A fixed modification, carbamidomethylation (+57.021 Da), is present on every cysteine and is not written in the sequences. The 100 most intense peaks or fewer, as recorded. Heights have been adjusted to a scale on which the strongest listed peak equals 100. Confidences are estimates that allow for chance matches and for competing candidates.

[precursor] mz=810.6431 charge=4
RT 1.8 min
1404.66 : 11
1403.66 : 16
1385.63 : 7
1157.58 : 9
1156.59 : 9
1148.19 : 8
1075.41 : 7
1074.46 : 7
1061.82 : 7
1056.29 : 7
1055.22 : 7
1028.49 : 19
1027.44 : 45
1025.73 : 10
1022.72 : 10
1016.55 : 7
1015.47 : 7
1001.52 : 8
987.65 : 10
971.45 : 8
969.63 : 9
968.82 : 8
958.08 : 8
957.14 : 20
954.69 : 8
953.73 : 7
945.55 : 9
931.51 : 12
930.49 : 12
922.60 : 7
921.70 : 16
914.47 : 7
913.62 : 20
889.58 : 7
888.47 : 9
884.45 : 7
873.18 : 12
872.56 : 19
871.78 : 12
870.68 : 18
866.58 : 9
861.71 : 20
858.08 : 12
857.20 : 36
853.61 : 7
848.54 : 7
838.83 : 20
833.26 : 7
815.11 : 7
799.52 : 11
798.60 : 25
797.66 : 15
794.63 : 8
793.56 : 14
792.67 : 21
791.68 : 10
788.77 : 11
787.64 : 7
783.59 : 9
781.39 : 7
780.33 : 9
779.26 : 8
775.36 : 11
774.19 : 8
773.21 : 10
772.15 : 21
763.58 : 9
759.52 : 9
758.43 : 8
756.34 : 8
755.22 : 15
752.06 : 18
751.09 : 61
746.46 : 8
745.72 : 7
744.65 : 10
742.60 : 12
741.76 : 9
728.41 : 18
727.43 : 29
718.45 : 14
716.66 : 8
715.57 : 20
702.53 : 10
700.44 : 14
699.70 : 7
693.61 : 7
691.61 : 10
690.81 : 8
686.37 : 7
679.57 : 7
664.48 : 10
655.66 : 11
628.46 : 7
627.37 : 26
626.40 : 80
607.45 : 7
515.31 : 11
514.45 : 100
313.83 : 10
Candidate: EATESEVEQALQNAVNQAPVWFATPPQER
Conf.: high, 90%
Calculated mass: 3238.5531 Da; Precursor mass error: -3.0 ppm; Intensity explained: 33%; Cleavages seen: 12 of 28; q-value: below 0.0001
Ions assigned: 626.40 -> y5+, 313.83 -> y5++, 727.43 -> y6+, 798.60 -> y7+, 945.55 -> y8+, 664.48 -> y11++, 870.68 -> y15++, 1027.44 -> y18++, 746.46 -> b7+, 1074.46 -> b10+, 751.09 -> b14++, 857.20 -> b16++, 921.70 -> b17++, 957.14 -> b18++, 1055.22 -> b20++, 1148.19 -> b21++, 848.54 -> b16-H2O++, 627.37 -> y5+ isotope, 728.41 -> y6+ isotope, 799.52 -> y7+ isotope

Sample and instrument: The enzyme used for digestion was trypsin. What were the spectra measured on? LTQ Orbitrap Velos. Fragment m/z values are accurate only to about 0.5.